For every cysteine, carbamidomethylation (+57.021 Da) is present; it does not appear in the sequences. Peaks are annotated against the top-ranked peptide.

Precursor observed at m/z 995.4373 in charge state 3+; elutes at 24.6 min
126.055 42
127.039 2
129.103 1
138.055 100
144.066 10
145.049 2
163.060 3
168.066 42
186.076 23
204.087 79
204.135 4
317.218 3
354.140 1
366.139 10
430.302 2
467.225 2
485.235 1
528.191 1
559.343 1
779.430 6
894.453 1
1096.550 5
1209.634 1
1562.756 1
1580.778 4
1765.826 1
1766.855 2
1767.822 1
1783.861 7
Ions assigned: 129.103 is y1-H2O | 138.055 is HexNAc fragment | 144.066 is HexNAc fragment | 168.066 is HexNAc-2H2O | 186.076 is HexNAc-H2O | 204.087 is HexNAc | 204.135 is y2 | 317.218 is y3 | 354.140 is b4-H2O | 366.139 is HexHexNAc | 430.302 is y4 | 467.225 is b5-H2O | 485.235 is b5 | 528.191 is Hex2HexNAc | 559.343 is y5 | 779.430 is y7 | 894.453 is y8 | 1096.550 is y10 | 1209.634 is y11 | 1580.778 is Y0 | 1783.861 is Y1
What it could be:
1. EAGNITTDGYEILGK carrying about 1404 Da of N-glycan of unsettled composition (probable)
Neutral mass: 2983.290 Da

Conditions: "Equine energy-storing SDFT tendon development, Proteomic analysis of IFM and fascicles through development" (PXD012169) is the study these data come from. This one is from Equus caballus. Sample details: material: superficial digital flexor tendon fascicles; time: 0 days (not weight-bearing). Enzymatic digestion was performed using trypsin. Mass spectrometer used: Q Exactive.